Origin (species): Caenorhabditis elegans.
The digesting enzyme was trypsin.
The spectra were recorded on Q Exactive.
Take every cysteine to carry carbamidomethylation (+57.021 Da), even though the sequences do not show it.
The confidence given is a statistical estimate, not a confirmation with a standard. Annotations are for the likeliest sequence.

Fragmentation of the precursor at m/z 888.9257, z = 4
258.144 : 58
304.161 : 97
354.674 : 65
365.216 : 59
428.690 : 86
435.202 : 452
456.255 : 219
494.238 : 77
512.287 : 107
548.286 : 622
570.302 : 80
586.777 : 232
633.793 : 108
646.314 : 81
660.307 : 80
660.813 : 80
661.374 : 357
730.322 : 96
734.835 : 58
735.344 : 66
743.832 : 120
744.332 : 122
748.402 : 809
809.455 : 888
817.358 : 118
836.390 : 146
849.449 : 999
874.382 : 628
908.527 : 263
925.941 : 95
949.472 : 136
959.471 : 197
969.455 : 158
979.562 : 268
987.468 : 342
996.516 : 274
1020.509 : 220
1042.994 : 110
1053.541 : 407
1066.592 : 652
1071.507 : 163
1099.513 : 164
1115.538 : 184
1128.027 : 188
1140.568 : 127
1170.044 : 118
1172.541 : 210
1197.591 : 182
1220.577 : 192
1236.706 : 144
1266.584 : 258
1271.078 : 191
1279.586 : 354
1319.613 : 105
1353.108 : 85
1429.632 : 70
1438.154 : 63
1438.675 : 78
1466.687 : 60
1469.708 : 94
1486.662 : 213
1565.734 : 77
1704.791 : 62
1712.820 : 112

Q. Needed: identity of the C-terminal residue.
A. Arginine, R.

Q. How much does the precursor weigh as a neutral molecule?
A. Computed: 3551.674 Da. Method: (m/z − 1.00728) × 4.

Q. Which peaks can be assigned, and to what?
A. {"849.449": "y7", "748.402": "y6", "874.382": "b8", "548.286": "y4", "435.202": "y3", "1053.541": "y9", "661.374": "y5", "987.468": "b9", "996.516": "y8", "586.777": "b11^2", "456.255": "b4", "1172.541": "b11", "959.471": "a9", "1128.027": "b21^2", "1115.538": "b10", "1197.591": "y11", "1099.513": "b20^2", "969.455": "b9-H2O", "1140.568": "y10", "817.358": "b7", "1170.044": "b22-NH3^2", "1712.820": "b15", "1319.613": "b12", "304.161": "y2", "730.322": "b6", "1469.708": "y15", "428.690": "b8-H2O^2", "646.314": "b17^3", "570.302": "b5", "660.813": "b12^2 M+1", "660.307": "b12^2", "1565.734": "b14", "494.238": "b9^2", "1438.154": "b28-NH3^2", "1466.687": "b13", "258.144": "int SGL"}

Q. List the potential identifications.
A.
* RLADNCSGLQGFFVFHSFGGGTGSGFTSLLMER [almost certain]